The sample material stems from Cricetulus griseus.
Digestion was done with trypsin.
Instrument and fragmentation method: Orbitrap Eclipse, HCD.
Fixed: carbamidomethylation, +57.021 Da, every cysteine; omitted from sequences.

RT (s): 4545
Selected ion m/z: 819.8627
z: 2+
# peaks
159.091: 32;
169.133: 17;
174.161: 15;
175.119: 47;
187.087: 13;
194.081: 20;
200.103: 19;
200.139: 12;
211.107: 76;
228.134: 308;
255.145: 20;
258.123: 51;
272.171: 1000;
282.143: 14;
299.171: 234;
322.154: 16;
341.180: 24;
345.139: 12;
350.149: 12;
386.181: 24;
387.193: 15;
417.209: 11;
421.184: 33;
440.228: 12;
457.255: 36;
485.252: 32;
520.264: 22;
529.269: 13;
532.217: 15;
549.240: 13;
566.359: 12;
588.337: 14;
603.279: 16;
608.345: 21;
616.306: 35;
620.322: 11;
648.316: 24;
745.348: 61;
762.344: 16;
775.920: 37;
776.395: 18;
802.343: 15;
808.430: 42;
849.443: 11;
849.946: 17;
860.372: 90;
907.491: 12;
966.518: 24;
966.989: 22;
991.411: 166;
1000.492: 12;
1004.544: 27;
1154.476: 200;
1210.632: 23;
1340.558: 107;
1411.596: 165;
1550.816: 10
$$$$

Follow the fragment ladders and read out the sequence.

Given a precursor m/z of 819.8627 and a charge of 2+, the neutral mass equals 1637.711 Da.

y ions, from the C-terminus, starting at water plus a proton (19.018):
y1 175.119: +156.101 = R
y2 272.171: +97.052 = P
y3 387.193: +115.022 = D
y5 529.269: +142.076 = perhaps A + A
y6 616.306: +87.037 = S
y7 745.348: +129.042 = E
y8 860.372: +115.024 = D
y9 991.411: +131.039 = M
y10 1154.476: +163.065 = Y
y11 1340.558: +186.082 = W
y12 1411.596: +71.038 = A
From the end of the y ladder to the whole peptide (MH+): 227.12 = a gap that fits A + R, or L/I + N, or Q + V (order open)

b series | from N-terminus | start H+ (1.007):
b2 228.134: +227.127 = a gap that fits A + R, or L/I + N, or Q + V (order open)
b3 299.171: +71.037 = A
b4 485.252: +186.081 = W
b5 648.316: +163.064 = Y

Together the steps give [227.127]AWYMDES[142.076]DPR, with each open stretch written as its mass.

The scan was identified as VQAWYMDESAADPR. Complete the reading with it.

Gap 227.127 -> VQ (227.127)
Gap 142.076 -> AA (142.074)
The peptide's calculated mass is 1637.714 Da.

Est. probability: 0.99
Fragment ions: 175.119 y1; 272.171 y2; 387.193 y3; 529.269 y5; 616.306 y6; 745.348 y7; 860.372 y8; 991.411 y9; 1154.476 y10; 1340.558 y11; 1411.596 y12; 228.134 b2; 299.171 b3; 485.252 b4; 648.316 b5; 255.145 y2-NH3; 440.228 y4-H2O; 211.107 b2-NH3; 282.143 b3-NH3; 200.139 a2; 457.255 a4; 620.322 a5; 200.103 internal QA; 258.123 internal AW; 322.154 internal WY-CO; 345.139 internal SAAD; 350.149 internal WY; 386.181 internal QAW; 421.184 internal AWY; 159.091 immonium W